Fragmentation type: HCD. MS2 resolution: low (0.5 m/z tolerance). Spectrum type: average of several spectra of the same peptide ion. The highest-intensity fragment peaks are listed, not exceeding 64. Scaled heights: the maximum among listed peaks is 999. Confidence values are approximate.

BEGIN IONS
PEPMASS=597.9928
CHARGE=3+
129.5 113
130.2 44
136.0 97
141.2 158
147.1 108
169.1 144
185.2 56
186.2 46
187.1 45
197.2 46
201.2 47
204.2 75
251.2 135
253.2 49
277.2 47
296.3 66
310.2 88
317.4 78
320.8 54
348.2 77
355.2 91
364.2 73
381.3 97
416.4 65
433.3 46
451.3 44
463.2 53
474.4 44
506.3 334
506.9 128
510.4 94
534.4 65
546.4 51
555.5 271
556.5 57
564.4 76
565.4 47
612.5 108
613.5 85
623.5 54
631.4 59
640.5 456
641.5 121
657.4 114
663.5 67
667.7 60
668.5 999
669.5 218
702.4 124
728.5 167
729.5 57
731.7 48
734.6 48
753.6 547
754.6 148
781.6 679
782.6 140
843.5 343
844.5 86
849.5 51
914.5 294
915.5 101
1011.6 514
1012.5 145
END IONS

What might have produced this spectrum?
IRDLGLLPADAFEAYK - 0.99

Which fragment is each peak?
ion	m/z
b6	668.5
b7	781.6
y9	1011.6
a6	640.5
y7	843.5
y9 2+	506.3
y8	914.5
b5	555.5
b6 isotope	669.5
y6	728.5
y9 isotope	1012.5
b7 isotope	782.6
y5	657.4
y1	147.1
y8 isotope	915.5
y3	381.3
y4	510.4
y2	310.2
y7 isotope	844.5
y3-NH3	364.2
y6 isotope	729.5
b5 isotope	556.5
b2-NH3	253.2
y1-NH3	130.2

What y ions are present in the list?
y1, y2, y3, y4, y5, y6, y7, y8 and y9.

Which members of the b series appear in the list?
b5, b6 and b7.

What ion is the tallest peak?
The ion observed at m/z 668.5 is b6. It represents the first 6 residues (IRDLGL), charge 1+.